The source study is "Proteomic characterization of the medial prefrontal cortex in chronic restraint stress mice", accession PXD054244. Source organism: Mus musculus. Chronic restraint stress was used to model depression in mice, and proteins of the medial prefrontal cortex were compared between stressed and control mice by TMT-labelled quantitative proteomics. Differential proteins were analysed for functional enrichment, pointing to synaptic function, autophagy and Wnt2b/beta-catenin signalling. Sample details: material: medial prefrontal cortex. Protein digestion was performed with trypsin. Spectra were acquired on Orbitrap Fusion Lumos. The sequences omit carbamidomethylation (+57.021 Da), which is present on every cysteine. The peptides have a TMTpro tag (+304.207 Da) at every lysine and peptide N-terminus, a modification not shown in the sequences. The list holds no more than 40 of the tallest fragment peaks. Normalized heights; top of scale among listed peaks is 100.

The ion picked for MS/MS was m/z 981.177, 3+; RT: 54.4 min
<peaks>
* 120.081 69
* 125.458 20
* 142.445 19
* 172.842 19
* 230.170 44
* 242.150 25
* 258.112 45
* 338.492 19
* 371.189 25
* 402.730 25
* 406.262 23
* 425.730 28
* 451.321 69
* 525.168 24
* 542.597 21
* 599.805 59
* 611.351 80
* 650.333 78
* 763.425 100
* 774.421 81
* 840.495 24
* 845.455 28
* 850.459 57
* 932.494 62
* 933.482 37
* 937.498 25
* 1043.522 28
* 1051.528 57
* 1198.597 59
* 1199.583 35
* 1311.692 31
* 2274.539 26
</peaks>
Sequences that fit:
1. TEDLSSNFLSLQEIQSAYCK, 0.99
Modified residues: only the fixed ones | Chemical formula: C116[13C]14H207N27[15N]4O43S | Calculated mass: 2940.5036 Da | Share of listed intensity explained: 68% | Cleavages seen: 13 of 19 | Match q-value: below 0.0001 | Protein: Myotubularin-related protein 12 (Mtmr12, Q80TA6) | Precursor neutral mass: 2940.509 Da | Order taken from the database: E2-D3, S10-Q15
Marked peaks: 120.081 [imm. F]; 242.150 [int LQ]; 258.112 [int QE]; 406.262 [b1]; 451.321 [y1]; 611.351 [y2]; 650.333 [b3]; 763.425 [b4]; 774.421 [y3]; 845.455 [y4]; 850.459 [b5]; 932.494 [y5]; 937.498 [b6]; 1043.522 [y6-NH3]; 1051.528 [b7]; 1198.597 [b8]; 1311.692 [b9]